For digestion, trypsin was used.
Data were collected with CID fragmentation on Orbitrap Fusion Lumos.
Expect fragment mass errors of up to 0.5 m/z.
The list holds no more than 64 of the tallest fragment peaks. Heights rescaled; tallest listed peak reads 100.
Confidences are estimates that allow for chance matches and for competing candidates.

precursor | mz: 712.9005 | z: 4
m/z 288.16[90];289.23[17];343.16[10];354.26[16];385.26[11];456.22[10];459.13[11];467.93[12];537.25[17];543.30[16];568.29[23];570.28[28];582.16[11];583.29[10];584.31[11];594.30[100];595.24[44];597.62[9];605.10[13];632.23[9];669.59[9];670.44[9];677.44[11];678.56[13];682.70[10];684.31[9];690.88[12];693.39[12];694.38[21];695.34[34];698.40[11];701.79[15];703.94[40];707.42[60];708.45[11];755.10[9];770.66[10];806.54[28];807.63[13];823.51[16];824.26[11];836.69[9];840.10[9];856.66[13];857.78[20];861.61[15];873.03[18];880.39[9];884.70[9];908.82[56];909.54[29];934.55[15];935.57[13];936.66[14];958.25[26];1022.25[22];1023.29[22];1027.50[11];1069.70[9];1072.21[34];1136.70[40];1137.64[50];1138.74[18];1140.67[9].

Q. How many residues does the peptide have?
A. Number of residues: 26.

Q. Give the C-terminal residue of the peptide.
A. That is histidine (H).

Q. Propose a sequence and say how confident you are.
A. ATVALLTEHGWRPVNVAVQVIGQRPH [high]

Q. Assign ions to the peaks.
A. 537.25: y4, 594.30: y5, 707.42: y6, 806.54: y7, 934.55: y8, 467.93: y8(2+), 684.31: y18(3+), 1140.67: y20(2+), 343.16: b4, 456.22: b5, 670.44: b7, 936.66: b9, 823.51: b15(2+), 873.03: b16(2+), 908.82: b17(2+), 958.25: b18(2+), 1022.25: b19(2+), 595.24: y5 13C, 708.45: y6 13C, 807.63: y7 13C

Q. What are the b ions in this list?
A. b4, b5, b7, b9, b15, b16, b17, b18 and b19.